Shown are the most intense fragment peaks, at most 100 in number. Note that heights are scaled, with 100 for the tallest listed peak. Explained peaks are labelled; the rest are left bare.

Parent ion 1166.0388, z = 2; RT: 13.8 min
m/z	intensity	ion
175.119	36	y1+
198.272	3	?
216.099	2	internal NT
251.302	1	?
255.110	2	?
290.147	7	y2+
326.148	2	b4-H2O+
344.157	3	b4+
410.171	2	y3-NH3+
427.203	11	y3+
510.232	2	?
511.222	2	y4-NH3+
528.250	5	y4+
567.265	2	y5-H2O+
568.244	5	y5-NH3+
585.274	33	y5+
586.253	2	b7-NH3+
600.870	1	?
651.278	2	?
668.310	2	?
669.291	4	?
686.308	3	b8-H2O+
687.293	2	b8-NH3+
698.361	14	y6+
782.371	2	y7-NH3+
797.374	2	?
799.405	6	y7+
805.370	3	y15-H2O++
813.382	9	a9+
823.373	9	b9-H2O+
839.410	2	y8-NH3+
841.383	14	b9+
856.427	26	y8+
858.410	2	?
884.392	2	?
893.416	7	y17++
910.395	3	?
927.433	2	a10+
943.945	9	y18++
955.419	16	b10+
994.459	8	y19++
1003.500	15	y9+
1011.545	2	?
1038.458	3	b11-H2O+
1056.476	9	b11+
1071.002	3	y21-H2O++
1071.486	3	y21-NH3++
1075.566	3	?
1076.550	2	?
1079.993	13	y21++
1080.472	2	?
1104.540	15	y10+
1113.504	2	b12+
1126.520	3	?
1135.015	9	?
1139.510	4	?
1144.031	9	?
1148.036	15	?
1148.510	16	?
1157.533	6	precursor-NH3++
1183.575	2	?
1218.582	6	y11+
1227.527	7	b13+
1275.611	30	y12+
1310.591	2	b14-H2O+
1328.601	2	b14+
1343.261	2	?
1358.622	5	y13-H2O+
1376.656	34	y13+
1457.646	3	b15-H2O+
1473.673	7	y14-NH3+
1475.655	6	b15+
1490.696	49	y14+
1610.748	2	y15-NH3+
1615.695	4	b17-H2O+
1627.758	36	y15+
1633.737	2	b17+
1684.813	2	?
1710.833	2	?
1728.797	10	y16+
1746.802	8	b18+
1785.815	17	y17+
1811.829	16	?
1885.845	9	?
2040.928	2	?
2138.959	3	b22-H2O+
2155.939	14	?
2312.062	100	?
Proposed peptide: TAGNTTGTHNTGNTFGTIGTHDR (0.99)
Calculated mass: 2330.0636 Da
Precursor error: -0.2 ppm
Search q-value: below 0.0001
Species: Sordaria macrospora
Observed mass: 2330.063 Da

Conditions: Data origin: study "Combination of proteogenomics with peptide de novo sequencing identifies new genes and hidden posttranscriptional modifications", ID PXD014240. The sample was prepared from Sordaria macrospora. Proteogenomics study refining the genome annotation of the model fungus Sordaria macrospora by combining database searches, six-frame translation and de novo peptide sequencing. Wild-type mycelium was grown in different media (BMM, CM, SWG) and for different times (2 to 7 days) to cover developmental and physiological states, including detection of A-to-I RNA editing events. Sample details: strain: R19027 (wild type); genotype: wild type; genome: PRJNA391581; material: mycelium; time: 7 days; medium: BMM liquid medium; method: trypsin digestion, pH 8. Protein cleavage by trypsin.